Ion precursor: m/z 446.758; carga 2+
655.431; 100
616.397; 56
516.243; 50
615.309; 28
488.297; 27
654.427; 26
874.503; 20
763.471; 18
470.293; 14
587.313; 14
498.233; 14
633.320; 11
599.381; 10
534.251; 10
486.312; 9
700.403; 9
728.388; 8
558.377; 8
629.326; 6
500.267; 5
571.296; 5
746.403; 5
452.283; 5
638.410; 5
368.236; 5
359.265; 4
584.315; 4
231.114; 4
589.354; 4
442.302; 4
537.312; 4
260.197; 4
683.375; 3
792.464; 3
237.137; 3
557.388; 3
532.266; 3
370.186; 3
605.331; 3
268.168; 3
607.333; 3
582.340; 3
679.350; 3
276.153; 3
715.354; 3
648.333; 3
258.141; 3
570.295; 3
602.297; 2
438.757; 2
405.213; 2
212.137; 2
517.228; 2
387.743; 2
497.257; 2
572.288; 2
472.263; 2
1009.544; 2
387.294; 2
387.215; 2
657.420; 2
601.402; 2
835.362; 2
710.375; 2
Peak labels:
mz,ion
260.197,y2 +LK
359.265,y3 +V
616.397,y5 +KE
763.471,y6 +F
405.213,b3 +EFK
534.251,b4 +E
633.320,b5 +V
746.403,b6 +L
470.293,y4-H2O
599.381,y5-NH3
516.243,b4-H2O
517.228,b4-NH3
615.309,b5-H2O
728.388,b6-H2O
605.331,a5
Assignment: EFKEVLK
Conf.: 0.99
Elemental formula: C42H69N9O12
Theoretical neutral mass: 891.5066 Da
Matched intensity: 39%
Bonds covered: 6 of 6
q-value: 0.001
Source protein: Ubiquitin-conjugating enzyme E2 K (UBE2K, P61086)
Residues: 12-18
Taxon: Homo sapiens

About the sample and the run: Source organism: Homo sapiens. Experimental condition: material: esophageal biopsy. The digest was prepared with trypsin. Which instrument? timsTOF Pro 2.